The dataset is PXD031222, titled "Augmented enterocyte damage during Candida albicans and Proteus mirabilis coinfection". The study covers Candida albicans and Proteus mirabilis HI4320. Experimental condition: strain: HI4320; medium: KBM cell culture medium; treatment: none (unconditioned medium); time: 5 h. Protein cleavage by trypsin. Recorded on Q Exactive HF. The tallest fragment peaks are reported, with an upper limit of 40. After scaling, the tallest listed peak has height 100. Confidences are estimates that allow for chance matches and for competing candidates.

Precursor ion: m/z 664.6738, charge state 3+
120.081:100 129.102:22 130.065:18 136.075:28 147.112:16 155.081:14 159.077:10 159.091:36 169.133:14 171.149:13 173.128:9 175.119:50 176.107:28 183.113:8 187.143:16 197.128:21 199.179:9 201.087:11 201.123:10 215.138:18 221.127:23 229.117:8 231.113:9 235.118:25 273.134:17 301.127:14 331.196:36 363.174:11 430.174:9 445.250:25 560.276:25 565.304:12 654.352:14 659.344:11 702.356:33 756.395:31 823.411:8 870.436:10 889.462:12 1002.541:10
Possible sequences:
  EAIPHQFWLNPVDAAQR (0.99)
PTMs: none
Elemental formula: C91H134N26O25
Calculated mass: 1991.0013 Da
Precursor error: -0.9 ppm
Matched intensity: 40%
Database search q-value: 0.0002
Species: Proteus mirabilis
Measured neutral mass: 1991.000 Da
Order not fixed by the main ion series: E1-A2, I3-F7, W8-L9, A14-Q16
Labelled peaks: F immonium 120.081, W immonium 159.091, y1 175.119, b2 201.087, internal PHQ 363.174, y4 445.250, y5 560.276, y6 659.344, y7 756.395, b7 823.411, y8 870.436